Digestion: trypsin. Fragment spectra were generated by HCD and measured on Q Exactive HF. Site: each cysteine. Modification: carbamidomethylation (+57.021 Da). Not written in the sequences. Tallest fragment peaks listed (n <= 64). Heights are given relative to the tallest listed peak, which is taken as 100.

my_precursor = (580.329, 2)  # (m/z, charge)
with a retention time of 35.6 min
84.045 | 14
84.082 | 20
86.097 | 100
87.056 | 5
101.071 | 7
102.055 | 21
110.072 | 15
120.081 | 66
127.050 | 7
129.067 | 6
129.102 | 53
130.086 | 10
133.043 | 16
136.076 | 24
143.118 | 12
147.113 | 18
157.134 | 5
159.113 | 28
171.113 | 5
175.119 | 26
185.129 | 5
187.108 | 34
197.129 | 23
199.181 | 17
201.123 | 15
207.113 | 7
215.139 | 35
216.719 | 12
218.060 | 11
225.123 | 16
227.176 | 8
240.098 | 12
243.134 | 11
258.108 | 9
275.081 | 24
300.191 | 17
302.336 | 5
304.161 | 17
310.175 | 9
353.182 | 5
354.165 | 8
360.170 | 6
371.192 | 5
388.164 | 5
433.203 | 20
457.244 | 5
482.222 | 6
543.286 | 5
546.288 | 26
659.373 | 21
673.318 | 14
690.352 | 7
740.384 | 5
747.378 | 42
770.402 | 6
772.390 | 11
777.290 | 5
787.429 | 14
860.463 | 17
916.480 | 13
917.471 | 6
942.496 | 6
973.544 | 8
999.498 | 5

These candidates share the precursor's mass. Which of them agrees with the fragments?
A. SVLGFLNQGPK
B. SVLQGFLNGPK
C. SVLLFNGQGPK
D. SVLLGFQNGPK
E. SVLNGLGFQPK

Choice D, SVLLGFQNGPK. The b and y ion matches total 7 for A, 6 for B, 7 for C, 9 for D and 6 for E.

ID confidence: 0.99
Annotation:
Q-NH3 immonium 84.045
K-NH3 immonium 84.082
L/I immonium 86.097
N immonium 87.056
Q immonium 101.071
F immonium 120.081
y1-H2O 129.102
y1-NH3 130.086
y1 147.113
a2 159.113
b2 187.108
b3 300.191
y5 543.286
y6 690.352
y7 747.378
y8 860.463
b9 916.480
y9 973.544
Another precursor seems to contribute: CGGLVSEFYK [z=2] - b2 218.060, b3 275.081, y2 310.175, b4 388.164, y3 457.244, y5 673.318, y6 772.390, y8 942.496